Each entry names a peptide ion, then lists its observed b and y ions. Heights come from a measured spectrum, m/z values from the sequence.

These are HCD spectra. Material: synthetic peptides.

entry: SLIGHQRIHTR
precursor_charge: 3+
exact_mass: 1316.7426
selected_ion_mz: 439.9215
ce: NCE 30
mzs: [175.119,201.123,405.738,413.226,474.268,502.778,526.310,559.320,615.863]
intensities: [50,110,60,20,80,699,10,999,40]
label: ["y1+","b2+","y6++","y3+","y7++","y8++","y4+","y9++","y10++"]

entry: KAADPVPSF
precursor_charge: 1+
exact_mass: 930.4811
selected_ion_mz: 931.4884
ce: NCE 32
mzs: [200.139,253.118,271.176,350.171,386.203,449.239,483.256,546.292,582.325,766.409]
intensities: [20,50,110,999,859,20,100,130,999,30]
label: ["b2+","y2+","b3+","y3+","b4+","y4+","b5+","y5+","b6+","b8+"]

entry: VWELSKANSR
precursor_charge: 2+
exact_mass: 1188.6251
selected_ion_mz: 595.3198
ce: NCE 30
mzs: [175.119,286.155,331.683,376.194,388.225,415.198,447.231,452.746,545.786,575.326,662.358,775.442,904.485]
intensities: [430,629,60,80,60,330,200,260,799,210,609,649,999]
label: ["y1+","b2+","y6++","y3+","y7++","b3+","y4+","y8++","y9++","y5+","y6+","y7+","y8+"]

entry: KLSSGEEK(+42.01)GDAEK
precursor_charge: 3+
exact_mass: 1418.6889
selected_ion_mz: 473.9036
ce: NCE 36
mzs: [147.113,242.186,276.155,329.218,345.177,347.193,416.250,462.219,473.272,474.219,519.241,602.314,689.346,731.357,818.389]
intensities: [270,70,120,70,90,340,40,130,120,10,999,160,230,120,50]
label: ["y1+","b2+","y2+","b3+","y6++","y3+","b4+","y4+","b5+","y8++","y5+","b6+","y6+","b7+","y7+"]

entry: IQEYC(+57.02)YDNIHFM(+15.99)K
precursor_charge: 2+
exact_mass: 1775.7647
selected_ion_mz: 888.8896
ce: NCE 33
mzs: [147.113,242.150,294.148,371.193,441.217,534.256,578.276,622.265,691.360,694.286,703.797,768.318,805.403,832.348,920.429,972.377,1083.493,1086.420,1199.504,1243.523,1336.563,1406.587,1535.629]
intensities: [60,999,240,529,250,40,450,40,60,20,10,20,110,10,130,10,160,30,10,190,30,100,110]
label: ["y1+","b2+","y2+","b3+","y3+","b4+","y4+","y9++","y5+","b5+","y10++","y11++","y6+","y12++","y7+","b7+","y8+","b8+","b9+","y9+","b10+","y10+","y11+"]